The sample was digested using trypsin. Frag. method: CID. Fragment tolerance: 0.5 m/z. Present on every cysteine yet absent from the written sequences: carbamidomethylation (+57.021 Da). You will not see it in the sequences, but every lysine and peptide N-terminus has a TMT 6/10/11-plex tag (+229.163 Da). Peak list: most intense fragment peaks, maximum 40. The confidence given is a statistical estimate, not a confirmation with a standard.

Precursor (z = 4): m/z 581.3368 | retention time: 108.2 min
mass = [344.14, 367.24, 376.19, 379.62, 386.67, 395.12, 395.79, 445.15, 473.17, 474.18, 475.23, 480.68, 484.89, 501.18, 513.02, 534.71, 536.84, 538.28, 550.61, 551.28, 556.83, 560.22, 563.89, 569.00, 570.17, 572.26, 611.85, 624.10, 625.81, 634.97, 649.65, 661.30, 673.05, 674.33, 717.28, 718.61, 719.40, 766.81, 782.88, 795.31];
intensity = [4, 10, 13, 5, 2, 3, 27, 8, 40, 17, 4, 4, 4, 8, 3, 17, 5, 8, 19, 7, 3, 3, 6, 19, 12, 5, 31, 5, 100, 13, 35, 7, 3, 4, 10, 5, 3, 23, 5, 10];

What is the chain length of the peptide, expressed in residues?
16 residues.

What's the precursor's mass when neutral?
2321.318 Da, obtained as 4 × (m/z − 1.00728).

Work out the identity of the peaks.
y1 376.19; y2 2+ 367.24; y3 2+ 395.79; y7 2+ 611.85; b9 2+ 550.61; b12 2+ 717.28; b13 2+ 766.81; b14 2+ 795.31

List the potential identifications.
SAAEVAQDVFDAVGKK
Assignment confidence: 99%